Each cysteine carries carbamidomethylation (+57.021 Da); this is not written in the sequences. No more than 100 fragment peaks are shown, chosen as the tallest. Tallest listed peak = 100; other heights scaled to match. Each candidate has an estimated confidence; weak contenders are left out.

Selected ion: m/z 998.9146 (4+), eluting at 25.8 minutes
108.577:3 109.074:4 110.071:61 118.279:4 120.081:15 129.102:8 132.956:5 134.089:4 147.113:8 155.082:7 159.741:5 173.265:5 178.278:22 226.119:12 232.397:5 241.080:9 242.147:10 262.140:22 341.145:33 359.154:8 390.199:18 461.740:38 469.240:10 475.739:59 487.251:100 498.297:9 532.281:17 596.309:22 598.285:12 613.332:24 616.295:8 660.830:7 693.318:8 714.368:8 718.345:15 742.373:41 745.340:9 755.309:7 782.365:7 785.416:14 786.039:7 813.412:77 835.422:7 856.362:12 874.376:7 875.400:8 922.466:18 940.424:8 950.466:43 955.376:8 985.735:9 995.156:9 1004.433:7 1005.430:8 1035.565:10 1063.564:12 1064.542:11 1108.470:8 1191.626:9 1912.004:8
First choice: LLRDDEAHLQEDQGEEECFHDCSASFEEEPGADK (99%)
PTMs: only the fixed ones; Chemical formula: C164H242N46O67S2; Calculated mass: 3991.6385 Da; Precursor mass error: -2.3 ppm; Cleavages seen: 20 of 33; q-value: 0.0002; Protein match: Tetratricopeptide repeat protein 1 (TTC1, Q99614); Protein positions: 45-78; Species: Homo sapiens; Measured neutral mass: 3991.629 Da
Explained peaks:
y1: 147.113
y2: 262.140
y4: 390.199
y5: 487.251
y6: 616.295
y7: 745.340
y8: 874.376
y10: 1108.470
b4: 498.297
b5: 613.332
b6: 742.373
b7: 813.412
b8: 950.466
b8^2: 475.739
b9: 1063.564
b9^2: 532.281
b10: 1191.626
b10^2: 596.309
b11^2: 660.830
b12^2: 718.345
b13^2: 782.365
b15^2: 875.400
b21^3: 856.362
y1-H2O: 129.102
y5-H2O: 469.240
y6-H2O: 598.285
a7: 785.416
a9: 1035.565
int. PG: 155.082
int. PGA: 226.119
int. PGAD: 341.145
imm H: 110.071
imm F: 120.081

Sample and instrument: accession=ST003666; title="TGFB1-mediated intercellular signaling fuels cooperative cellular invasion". Source species: Homo sapiens. Conditioned media from leader and follower cultures; label-free LC-MS/MS proteomics on Orbitrap Fusion Lumos, searched against human UniProtKB/Swiss-Prot. Experimental condition: material: conditioned medium; strain: leader subpopulation. Proteins were digested with trypsin. Run on Thermo Orbitrap Fusion Lumos Tribrid, fragmented with HCD.